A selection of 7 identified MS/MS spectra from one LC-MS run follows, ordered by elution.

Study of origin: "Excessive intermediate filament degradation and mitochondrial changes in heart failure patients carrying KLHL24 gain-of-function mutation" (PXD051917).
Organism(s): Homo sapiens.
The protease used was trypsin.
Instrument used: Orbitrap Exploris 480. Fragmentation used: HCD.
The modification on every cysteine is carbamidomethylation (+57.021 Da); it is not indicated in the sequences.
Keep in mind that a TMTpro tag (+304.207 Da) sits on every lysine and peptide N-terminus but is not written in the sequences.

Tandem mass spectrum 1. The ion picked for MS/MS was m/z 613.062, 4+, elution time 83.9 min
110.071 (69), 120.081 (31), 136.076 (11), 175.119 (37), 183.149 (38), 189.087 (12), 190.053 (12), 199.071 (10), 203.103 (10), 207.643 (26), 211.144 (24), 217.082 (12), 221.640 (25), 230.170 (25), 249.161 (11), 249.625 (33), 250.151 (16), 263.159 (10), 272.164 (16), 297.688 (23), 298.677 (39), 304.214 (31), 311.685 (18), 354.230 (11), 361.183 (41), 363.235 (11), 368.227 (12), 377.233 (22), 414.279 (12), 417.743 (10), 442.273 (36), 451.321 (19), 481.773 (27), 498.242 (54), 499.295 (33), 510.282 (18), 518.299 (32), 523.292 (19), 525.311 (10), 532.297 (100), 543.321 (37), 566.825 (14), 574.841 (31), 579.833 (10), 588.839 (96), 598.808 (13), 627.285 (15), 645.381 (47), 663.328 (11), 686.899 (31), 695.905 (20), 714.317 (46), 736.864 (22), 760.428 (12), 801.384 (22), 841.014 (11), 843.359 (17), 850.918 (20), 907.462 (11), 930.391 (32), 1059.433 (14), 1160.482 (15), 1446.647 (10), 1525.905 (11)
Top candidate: RPEFQTLLTESESEHGER
P(correct): 0.98
Elemental formula: C98[13C]7H166N28[15N]2O37
Residues whose order the peaks leave open: R1-F4, G16-E17
Annotation:
110.071 69 Imm-H
120.081 31 Imm-F
136.076 11 ?
175.119 37 y1
183.149 38 ?
189.087 12 ES-CO internal
190.053 12 ?
199.071 10 ES-H2O internal
203.103 10 ?
207.643 26 ?
211.144 24 ?
217.082 12 ES internal
221.640 25 ?
230.170 25 ?
249.161 11 ?
249.625 33 y4(2+)
250.151 16 ?
263.159 10 ?
272.164 16 ?
297.688 23 ?
298.677 39 ?
304.214 31 ?
311.685 18 ?
354.230 11 ?
361.183 41 y3
363.235 11 ?
368.227 12 ?
377.233 22 ?
414.279 12 ?
417.743 10 b4(2+)
442.273 36 ?
451.321 19 ?
481.773 27 b5(2+)
498.242 54 y4
499.295 33 ?
510.282 18 ?
518.299 32 ?
523.292 19 b6-H2O(2+)
525.311 10 ?
532.297 100 b6(2+)
543.321 37 ?
566.825 14 ?
574.841 31 ?
579.833 10 b7-H2O(2+)
588.839 96 b7(2+)
598.808 13 ?
627.285 15 y5
645.381 47 b8(2+)
663.328 11 ?
686.899 31 b9-H2O(2+)
695.905 20 b9(2+)
714.317 46 y6
736.864 22 ?
760.428 12 b10(2+)
801.384 22 ?
841.014 11 ?
843.359 17 y7
850.918 20 ?
907.462 11 ?
930.391 32 y8
1059.433 14 y9
1160.482 15 y10
1446.647 10 ?
1525.905 11 ?

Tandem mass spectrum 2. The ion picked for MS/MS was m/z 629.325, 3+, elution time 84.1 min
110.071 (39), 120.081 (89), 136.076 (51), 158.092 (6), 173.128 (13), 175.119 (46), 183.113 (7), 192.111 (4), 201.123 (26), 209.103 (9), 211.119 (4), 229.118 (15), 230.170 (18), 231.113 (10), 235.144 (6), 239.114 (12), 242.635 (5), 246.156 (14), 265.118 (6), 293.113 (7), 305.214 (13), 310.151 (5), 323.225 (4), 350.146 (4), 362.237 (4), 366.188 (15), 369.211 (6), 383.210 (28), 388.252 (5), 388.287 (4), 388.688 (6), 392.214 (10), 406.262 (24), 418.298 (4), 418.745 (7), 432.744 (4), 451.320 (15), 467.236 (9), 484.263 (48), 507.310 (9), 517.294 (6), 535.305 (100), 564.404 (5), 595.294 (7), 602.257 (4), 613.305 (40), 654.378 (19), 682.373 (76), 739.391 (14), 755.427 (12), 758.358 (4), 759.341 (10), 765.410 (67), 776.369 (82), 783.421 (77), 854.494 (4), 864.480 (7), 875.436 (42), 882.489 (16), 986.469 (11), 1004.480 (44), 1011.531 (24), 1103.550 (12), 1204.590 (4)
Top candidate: TEFTVEVYETHAR
P(correct): 0.99
Elemental formula: C78[13C]7H129N19[15N]2O27
Residues whose order the peaks leave open: none
Annotation:
110.071 39 Imm-H
120.081 89 Imm-F
136.076 51 Imm-Y
158.092 6 y1-NH3
173.128 13 TV-CO internal
175.119 46 y1
183.113 7 TV-H2O internal
192.111 4 y3(2+)
201.123 26 TV internal
209.103 9 HA internal
211.119 4 TH-CO internal
229.118 15 VE internal
230.170 18 ?
231.113 10 ?
235.144 6 ?
239.114 12 TH internal
242.635 5 y4(2+)
246.156 14 y2
265.118 6 YE-CO internal
293.113 7 YE internal
305.214 13 intact tag
310.151 5 THA internal
323.225 4 ?
350.146 4 ?
362.237 4 ?
366.188 15 y3-NH3
369.211 6 ?
383.210 28 ?
388.252 5 ?
388.287 4 ?
388.688 6 y6(2+)
392.214 10 ?
406.262 24 b1
418.298 4 ?
418.745 7 ?
432.744 4 ?
451.320 15 ?
467.236 9 y4-NH3
484.263 48 y4
507.310 9 a2
517.294 6 b2-H2O
535.305 100 b2
564.404 5 ?
595.294 7 y5-H2O
602.257 4 ?
613.305 40 y5
654.378 19 a3
682.373 76 b3
739.391 14 ?
755.427 12 a4
758.358 4 y6-H2O
759.341 10 y6-NH3
765.410 67 b4-H2O
776.369 82 y6
783.421 77 b4
854.494 4 a5
864.480 7 b5-H2O
875.436 42 y7
882.489 16 b5
986.469 11 y8-H2O
1004.480 44 y8
1011.531 24 b6
1103.550 12 y9
1204.590 4 y10

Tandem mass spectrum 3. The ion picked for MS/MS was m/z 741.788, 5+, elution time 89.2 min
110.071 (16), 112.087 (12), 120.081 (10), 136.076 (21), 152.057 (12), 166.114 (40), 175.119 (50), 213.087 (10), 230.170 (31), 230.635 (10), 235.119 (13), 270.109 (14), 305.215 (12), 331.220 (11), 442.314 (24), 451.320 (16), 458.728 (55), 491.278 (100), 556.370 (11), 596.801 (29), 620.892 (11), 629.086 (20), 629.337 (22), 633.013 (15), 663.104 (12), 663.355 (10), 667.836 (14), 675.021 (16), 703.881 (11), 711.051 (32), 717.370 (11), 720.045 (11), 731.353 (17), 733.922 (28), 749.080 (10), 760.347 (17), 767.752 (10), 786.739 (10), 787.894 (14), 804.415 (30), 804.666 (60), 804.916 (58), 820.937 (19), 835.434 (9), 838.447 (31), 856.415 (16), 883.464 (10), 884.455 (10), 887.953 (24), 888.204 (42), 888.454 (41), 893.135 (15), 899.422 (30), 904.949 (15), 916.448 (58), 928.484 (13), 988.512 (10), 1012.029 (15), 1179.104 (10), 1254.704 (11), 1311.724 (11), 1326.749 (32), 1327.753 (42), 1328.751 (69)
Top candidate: ADFREPNAEVPRPIPHIGPDYIPTEEERR
P(correct): 0.90
Elemental formula: C158[13C]7H255N45[15N]2O50
Residues whose order the peaks leave open: A1-D2, F3-E9, P11-I14, P19-D20, Y21-I22, P23-E26
Annotation:
110.071 16 Imm-H
112.087 12 Imm-R-NH3
120.081 10 Imm-F
136.076 21 Imm-Y
152.057 12 ?
166.114 40 y2(2+)
175.119 50 y1
213.087 10 PD internal
230.170 31 ?
230.635 10 y3(2+)
235.119 13 PH internal
270.109 14 GPD internal
305.215 12 intact tag
331.220 11 y2
442.314 24 ?
451.320 16 ?
458.728 55 y7(2+)
491.278 100 b2
556.370 11 ?
596.801 29 y9(2+)
620.892 11 ?
629.086 20 ?
629.337 22 ?
633.013 15 b14(3+)
663.104 12 ?
663.355 10 ?
667.836 14 b9(2+)
675.021 16 ?
703.881 11 ?
711.051 32 b16(3+)
717.370 11 b10(2+)
720.045 11 ?
731.353 17 y12(2+)
733.922 28 ?
749.080 10 ?
760.347 17 ?
767.752 10 b18(3+)
786.739 10 ?
787.894 14 y13(2+)
804.415 30 ?
804.666 60 ?
804.916 58 ?
820.937 19 ?
835.434 9 b12-NH3(2+)
838.447 31 b20(3+)
856.415 16 y14(2+)
883.464 10 b13-H2O(2+)
884.455 10 ?
887.953 24 ?
888.204 42 ?
888.454 41 ?
893.135 15 ?
899.422 30 y7-NH3
904.949 15 y15(2+)
916.448 58 y7
928.484 13 ?
988.512 10 ?
1012.029 15 ?
1179.104 10 ?
1254.704 11 ?
1311.724 11 ?
1326.749 32 ?
1327.753 42 ?
1328.751 69 ?

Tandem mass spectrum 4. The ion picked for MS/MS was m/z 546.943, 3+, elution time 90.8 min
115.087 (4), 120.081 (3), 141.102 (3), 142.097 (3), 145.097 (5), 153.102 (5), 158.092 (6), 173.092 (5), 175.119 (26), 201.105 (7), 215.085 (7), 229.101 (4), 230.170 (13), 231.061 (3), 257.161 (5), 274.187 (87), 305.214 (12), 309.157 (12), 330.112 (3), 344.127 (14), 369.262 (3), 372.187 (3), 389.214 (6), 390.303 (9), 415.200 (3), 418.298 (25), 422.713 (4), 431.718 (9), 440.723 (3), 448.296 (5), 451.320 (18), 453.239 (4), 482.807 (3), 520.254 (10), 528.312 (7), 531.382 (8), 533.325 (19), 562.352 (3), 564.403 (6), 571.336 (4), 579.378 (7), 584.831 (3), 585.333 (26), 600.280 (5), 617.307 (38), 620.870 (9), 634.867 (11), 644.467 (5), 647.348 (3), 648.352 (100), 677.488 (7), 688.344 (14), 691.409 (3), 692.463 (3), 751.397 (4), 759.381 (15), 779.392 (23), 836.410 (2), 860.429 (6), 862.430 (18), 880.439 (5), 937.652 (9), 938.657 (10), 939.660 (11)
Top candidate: IDDMTAAPMDVR
P(correct): 0.99
Elemental formula: C62[13C]7H116N16[15N]2O23S2
Residues whose order the peaks leave open: none
Annotation:
115.087 4 ?
120.081 3 ?
141.102 3 ?
142.097 3 ?
145.097 5 TA-CO internal
153.102 5 ?
158.092 6 y1-NH3
173.092 5 TA internal
175.119 26 y1
201.105 7 PM-CO internal
215.085 7 ?
229.101 4 PM internal
230.170 13 ?
231.061 3 DD internal
257.161 5 y2-NH3
274.187 87 y2
305.214 12 intact tag
309.157 12 y5(2+)
330.112 3 ?
344.127 14 PMD internal
369.262 3 ?
372.187 3 y3-NH3
389.214 6 y3
390.303 9 a1
415.200 3 ?
418.298 25 b1
422.713 4 ?
431.718 9 ?
440.723 3 ?
448.296 5 ?
451.320 18 ?
453.239 4 ?
482.807 3 ?
520.254 10 y4
528.312 7 ?
531.382 8 ?
533.325 19 b2
562.352 3 ?
564.403 6 ?
571.336 4 ?
579.378 7 ?
584.831 3 ?
585.333 26 ?
600.280 5 y5-NH3
617.307 38 y5
620.870 9 ?
634.867 11 ?
644.467 5 ?
647.348 3 ?
648.352 100 b3
677.488 7 ?
688.344 14 y6
691.409 3 ?
692.463 3 ?
751.397 4 a4
759.381 15 y7
779.392 23 b4
836.410 2 ?
860.429 6 y8
862.430 18 b5-H2O
880.439 5 b5
937.652 9 ?
938.657 10 ?
939.660 11 ?

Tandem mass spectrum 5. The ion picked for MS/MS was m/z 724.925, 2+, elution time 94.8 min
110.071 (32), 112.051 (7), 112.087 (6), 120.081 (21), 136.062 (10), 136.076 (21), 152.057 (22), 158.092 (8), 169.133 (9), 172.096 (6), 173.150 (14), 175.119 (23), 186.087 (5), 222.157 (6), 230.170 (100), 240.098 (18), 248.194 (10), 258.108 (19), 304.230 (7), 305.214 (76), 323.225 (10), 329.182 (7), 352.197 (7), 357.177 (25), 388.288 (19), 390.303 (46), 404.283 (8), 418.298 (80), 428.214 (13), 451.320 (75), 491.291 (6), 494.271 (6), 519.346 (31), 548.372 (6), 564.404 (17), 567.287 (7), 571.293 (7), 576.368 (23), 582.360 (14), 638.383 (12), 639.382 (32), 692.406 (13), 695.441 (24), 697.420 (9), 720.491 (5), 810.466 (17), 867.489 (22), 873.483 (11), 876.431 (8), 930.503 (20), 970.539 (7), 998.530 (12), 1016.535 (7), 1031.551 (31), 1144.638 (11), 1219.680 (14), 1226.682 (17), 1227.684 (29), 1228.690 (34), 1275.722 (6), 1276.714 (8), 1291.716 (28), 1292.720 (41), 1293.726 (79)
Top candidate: LTGFSGMK
P(correct): 0.99
Elemental formula: C53[13C]14H111N11[15N]4O17S
Residues whose order the peaks leave open: F4-S5
Annotation:
110.071 32 ?
112.051 7 ?
112.087 6 ?
120.081 21 Imm-F
136.062 10 ?
136.076 21 ?
152.057 22 ?
158.092 8 ?
169.133 9 ?
172.096 6 ?
173.150 14 ?
175.119 23 ?
186.087 5 ?
222.157 6 ?
230.170 100 ?
240.098 18 ?
248.194 10 ?
258.108 19 ?
304.230 7 ?
305.214 76 intact tag
323.225 10 ?
329.182 7 ?
352.197 7 ?
357.177 25 ?
388.288 19 ?
390.303 46 a1
404.283 8 ?
418.298 80 b1
428.214 13 ?
451.320 75 y1
491.291 6 ?
494.271 6 ?
519.346 31 b2
548.372 6 a3
564.404 17 ?
567.287 7 ?
571.293 7 ?
576.368 23 b3
582.360 14 y2
638.383 12 ?
639.382 32 y3
692.406 13 ?
695.441 24 ?
697.420 9 ?
720.491 5 ?
810.466 17 b5
867.489 22 b6
873.483 11 y5
876.431 8 ?
930.503 20 y6
970.539 7 a7
998.530 12 b7
1016.535 7 ?
1031.551 31 y7
1144.638 11 ?
1219.680 14 ?
1226.682 17 ?
1227.684 29 ?
1228.690 34 ?
1275.722 6 ?
1276.714 8 ?
1291.716 28 ?
1292.720 41 ?
1293.726 79 ?

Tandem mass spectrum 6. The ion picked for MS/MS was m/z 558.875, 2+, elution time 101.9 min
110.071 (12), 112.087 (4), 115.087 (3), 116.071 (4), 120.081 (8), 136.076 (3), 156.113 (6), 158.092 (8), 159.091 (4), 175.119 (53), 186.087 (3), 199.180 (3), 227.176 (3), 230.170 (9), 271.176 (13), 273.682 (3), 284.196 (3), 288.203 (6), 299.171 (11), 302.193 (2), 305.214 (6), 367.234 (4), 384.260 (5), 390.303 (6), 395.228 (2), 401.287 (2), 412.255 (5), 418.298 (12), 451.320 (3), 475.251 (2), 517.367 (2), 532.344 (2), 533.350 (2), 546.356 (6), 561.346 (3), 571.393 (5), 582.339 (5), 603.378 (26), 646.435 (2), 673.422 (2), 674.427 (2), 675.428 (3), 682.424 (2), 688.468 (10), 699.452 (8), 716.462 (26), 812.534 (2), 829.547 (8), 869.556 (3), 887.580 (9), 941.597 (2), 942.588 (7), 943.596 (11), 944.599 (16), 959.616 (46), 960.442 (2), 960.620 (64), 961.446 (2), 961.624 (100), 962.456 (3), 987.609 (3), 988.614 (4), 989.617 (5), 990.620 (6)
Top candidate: LQGLILR
P(correct): 0.99
Elemental formula: C45[13C]7H94N12[15N]2O12
Residues whose order the peaks leave open: none
Annotation:
110.071 12 ?
112.087 4 Imm-R-NH3
115.087 3 ?
116.071 4 ?
120.081 8 ?
136.076 3 ?
156.113 6 ?
158.092 8 y1-NH3
159.091 4 ?
175.119 53 y1
186.087 3 ?
199.180 3 ?
227.176 3 ?
230.170 9 ?
271.176 13 y2-NH3
273.682 3 ?
284.196 3 GLI internal
288.203 6 y2
299.171 11 QGL internal
302.193 2 ?
305.214 6 intact tag
367.234 4 ?
384.260 5 y3-NH3
390.303 6 a1
395.228 2 ?
401.287 2 y3
412.255 5 QGLI internal
418.298 12 b1
451.320 3 ?
475.251 2 ?
517.367 2 ?
532.344 2 ?
533.350 2 ?
546.356 6 b2
561.346 3 ?
571.393 5 y5
582.339 5 ?
603.378 26 b3
646.435 2 ?
673.422 2 ?
674.427 2 ?
675.428 3 ?
682.424 2 y6-NH3
688.468 10 a4
699.452 8 y6
716.462 26 b4
812.534 2 ?
829.547 8 b5
869.556 3 ?
887.580 9 ?
941.597 2 ?
942.588 7 ?
943.596 11 ?
944.599 16 ?
959.616 46 ?
960.442 2 ?
960.620 64 ?
961.446 2 ?
961.624 100 ?
962.456 3 ?
987.609 3 ?
988.614 4 ?
989.617 5 ?
990.620 6 ?

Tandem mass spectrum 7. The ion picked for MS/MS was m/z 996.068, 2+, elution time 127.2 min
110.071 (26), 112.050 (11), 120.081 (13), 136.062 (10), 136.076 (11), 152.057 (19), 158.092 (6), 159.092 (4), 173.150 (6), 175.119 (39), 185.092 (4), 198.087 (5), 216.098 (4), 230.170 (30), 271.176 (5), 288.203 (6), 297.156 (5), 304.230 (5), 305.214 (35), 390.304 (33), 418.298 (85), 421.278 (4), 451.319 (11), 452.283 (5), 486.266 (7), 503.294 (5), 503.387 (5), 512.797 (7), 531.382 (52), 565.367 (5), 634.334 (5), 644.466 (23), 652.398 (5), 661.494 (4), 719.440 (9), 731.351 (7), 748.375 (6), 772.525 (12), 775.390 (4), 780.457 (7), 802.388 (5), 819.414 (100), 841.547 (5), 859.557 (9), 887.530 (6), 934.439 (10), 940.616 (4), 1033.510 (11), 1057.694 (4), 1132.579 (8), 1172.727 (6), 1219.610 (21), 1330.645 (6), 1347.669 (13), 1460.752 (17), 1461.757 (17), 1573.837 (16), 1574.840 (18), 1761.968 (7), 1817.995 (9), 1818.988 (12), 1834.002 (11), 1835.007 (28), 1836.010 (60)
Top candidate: LLLQSVVDANMNTLR
P(correct): 0.99
Elemental formula: C80[13C]7H152N22[15N]2O26S
Residues whose order the peaks leave open: N12-T13
Annotation:
110.071 26 ?
112.050 11 ?
120.081 13 ?
136.062 10 ?
136.076 11 ?
152.057 19 ?
158.092 6 y1-NH3
159.092 4 ?
173.150 6 ?
175.119 39 y1
185.092 4 ?
198.087 5 QS-H2O internal
216.098 4 QS internal
230.170 30 ?
271.176 5 y2-NH3
288.203 6 y2
297.156 5 ?
304.230 5 ?
305.214 35 intact tag
390.304 33 a1
418.298 85 b1
421.278 4 ?
451.319 11 ?
452.283 5 ?
486.266 7 y4-NH3
503.294 5 y4
503.387 5 a2
512.797 7 ?
531.382 52 b2
565.367 5 ?
634.334 5 y5
644.466 23 b3
652.398 5 ?
661.494 4 ?
719.440 9 ?
731.351 7 y6-NH3
748.375 6 y6
772.525 12 b4
775.390 4 ?
780.457 7 ?
802.388 5 y7-NH3
819.414 100 y7
841.547 5 b5-H2O
859.557 9 b5
887.530 6 ?
934.439 10 y8
940.616 4 b6-H2O
1033.510 11 y9
1057.694 4 b7
1132.579 8 y10
1172.727 6 b8
1219.610 21 y11
1330.645 6 y12-NH3
1347.669 13 y12
1460.752 17 y13
1461.757 17 y13+i
1573.837 16 y14
1574.840 18 y14+i
1761.968 7 ?
1817.995 9 ?
1818.988 12 ?
1834.002 11 ?
1835.007 28 ?
1836.010 60 ?